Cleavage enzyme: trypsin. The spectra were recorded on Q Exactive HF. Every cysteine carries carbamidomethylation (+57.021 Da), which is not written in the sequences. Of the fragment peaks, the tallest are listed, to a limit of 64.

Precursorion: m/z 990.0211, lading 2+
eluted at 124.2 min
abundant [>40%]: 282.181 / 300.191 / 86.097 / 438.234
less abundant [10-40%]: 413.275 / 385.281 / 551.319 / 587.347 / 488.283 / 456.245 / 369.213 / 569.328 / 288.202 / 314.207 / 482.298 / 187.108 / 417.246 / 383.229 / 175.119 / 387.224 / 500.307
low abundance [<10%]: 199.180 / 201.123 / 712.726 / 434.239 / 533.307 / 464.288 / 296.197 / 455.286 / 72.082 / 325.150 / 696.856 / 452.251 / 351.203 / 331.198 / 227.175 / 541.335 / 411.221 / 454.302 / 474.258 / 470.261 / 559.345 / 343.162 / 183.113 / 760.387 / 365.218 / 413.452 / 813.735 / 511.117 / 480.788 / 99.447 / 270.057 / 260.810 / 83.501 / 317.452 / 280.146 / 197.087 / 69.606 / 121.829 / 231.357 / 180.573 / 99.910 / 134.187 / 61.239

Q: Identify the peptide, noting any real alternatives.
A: VSIISSPSDYETIVAELR
P(correct): 99%

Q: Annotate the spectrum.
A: 282.181: b3-H2O; 300.191: b3; 86.097: imm. L/I; 413.275: b4; 385.281: a4; 587.347: b6; 488.283: y4; 569.328: b6-H2O; 288.202: y2; 314.207: int(SII); 482.298: b5-H2O; 187.108: b2; 417.246: y3; 175.119: y1; 500.307: b5; 199.180: int(II-CO); 201.123: int(SI); 296.197: int(SII-H2O); 72.082: imm. V; 696.856: y12(2+); 227.175: int(II); 559.345: a6; 183.113: int(SI-H2O)